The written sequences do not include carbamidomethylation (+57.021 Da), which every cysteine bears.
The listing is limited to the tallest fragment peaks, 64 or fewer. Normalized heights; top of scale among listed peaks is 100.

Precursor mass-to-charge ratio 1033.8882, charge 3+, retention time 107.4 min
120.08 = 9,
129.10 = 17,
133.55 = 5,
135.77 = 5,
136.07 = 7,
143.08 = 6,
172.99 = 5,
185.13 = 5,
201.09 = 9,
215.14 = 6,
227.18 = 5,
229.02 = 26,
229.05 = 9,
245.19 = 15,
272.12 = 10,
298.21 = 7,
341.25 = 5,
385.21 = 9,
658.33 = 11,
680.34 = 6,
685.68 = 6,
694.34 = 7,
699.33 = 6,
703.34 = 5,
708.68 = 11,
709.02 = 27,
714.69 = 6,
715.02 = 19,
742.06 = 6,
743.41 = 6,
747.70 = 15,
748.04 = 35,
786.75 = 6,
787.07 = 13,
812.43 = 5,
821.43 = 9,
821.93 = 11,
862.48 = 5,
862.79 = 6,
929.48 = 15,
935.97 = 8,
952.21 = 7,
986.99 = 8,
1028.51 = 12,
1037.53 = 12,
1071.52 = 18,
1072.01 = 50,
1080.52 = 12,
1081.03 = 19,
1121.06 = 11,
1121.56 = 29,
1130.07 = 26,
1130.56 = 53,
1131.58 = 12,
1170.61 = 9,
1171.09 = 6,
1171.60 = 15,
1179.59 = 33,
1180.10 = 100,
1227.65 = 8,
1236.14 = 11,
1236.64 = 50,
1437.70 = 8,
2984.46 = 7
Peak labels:
mz,ion
1072.01,b20-NH3++
1179.59,b22++
1121.56,b21-NH3++
1130.07,b21++
1081.03,b20++ isotope
1071.52,b20-H2O++
929.48,b8
1171.60,b22-NH3++ isotope
245.19,y2
1028.51,b19-NH3++
1080.52,b20++
821.93,b14++ isotope
1236.14,b23++
1121.06,b21-H2O++
272.12,VGD internal
1170.61,b10
385.21,IAAE internal
821.43,b14++
935.97,b17++
298.21,IIA internal
1171.09,b22-NH3++
743.41,b6
227.18,y2-H2O
341.25,b3
812.43,b14-H2O++
Proposed sequence: KVLCELADLQDKEVGDGTTSVVIIAAELL
P(correct): 0.90
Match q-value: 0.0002
Stretches of unproven order: K1-L3, C4-L6, A7-D8, L9-Q10, D11-V14, G15-G17, T18-S20, I24-E27

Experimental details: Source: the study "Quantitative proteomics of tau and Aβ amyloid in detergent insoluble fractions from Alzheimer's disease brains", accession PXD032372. organism=Homo sapiens. Recorded for this sample: material: frontal cortex; clinical group: Alzheimer's disease. Proteolysis was carried out with Lys-N. Fragmentation: HCD; instrument: Orbitrap Eclipse.